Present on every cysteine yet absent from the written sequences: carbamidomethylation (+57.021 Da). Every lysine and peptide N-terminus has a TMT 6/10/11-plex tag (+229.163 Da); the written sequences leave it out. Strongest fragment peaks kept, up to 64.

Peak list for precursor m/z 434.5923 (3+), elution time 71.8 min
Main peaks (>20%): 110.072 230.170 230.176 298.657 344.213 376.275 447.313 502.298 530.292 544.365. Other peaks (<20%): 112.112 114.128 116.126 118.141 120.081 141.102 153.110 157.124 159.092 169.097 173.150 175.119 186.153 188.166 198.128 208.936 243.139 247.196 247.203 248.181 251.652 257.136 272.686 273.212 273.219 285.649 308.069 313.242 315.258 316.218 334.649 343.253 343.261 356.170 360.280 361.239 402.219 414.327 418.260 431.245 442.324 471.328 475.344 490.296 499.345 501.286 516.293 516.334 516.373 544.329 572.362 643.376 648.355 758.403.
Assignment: NWLDPAK (confident)
PTMs: only the fixed ones; Precursor mass error: +0.4 ppm; Bonds covered: 6 of 6; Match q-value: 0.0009; Neutral mass: 1300.755 Da; Order taken from the database: none
Peak annotations: y1 376.275 | y2 447.313 | y3 544.365 | y3++ 272.686 | b1 344.213 | b2 530.292 | b3 643.376 | b4 758.403 | a1 316.218 | a2 502.298 | immonium W 159.092 | whole tag 230.170

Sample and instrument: The material is from Homo sapiens. Recorded for this sample: run type: fraction series; material: cells; fraction: 6. Proteins were digested with trypsin. Acquisition details: instrument Q Exactive HF, fragmentation HCD.